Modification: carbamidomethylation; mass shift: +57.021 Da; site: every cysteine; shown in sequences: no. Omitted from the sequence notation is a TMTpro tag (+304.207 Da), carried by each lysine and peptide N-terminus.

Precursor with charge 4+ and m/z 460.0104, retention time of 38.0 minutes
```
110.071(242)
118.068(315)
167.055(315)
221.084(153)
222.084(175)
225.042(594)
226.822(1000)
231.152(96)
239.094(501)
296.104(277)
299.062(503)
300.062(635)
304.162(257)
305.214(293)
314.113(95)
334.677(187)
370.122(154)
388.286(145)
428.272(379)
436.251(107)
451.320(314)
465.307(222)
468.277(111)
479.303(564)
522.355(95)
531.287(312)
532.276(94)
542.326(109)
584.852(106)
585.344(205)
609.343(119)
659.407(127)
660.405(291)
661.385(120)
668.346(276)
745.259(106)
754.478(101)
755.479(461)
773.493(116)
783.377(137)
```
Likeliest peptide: YGKPN[Deamidated]HLNER, probability 0.98
Mods: deamidation on N5
Elemental formula: C69[13C]14H131N19[15N]4O23
Precursor error: -0.8 ppm
Bonds covered: 6 of 9
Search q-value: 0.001
Neutral mass: 1836.012 Da
Fragment matches: 479.303 [b3(2+)], 531.287 [y4], 305.214 [tag ion], 668.346 [y5], 304.162 [y2], 110.071 [imm H], 585.344 [b5(2+)], 334.677 [y5(2+)], 783.377 [y6], 468.277 [b1], 436.251 [b6(3+)]

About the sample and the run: The proteins had been digested by trypsin. The instrument was Orbitrap Fusion Lumos.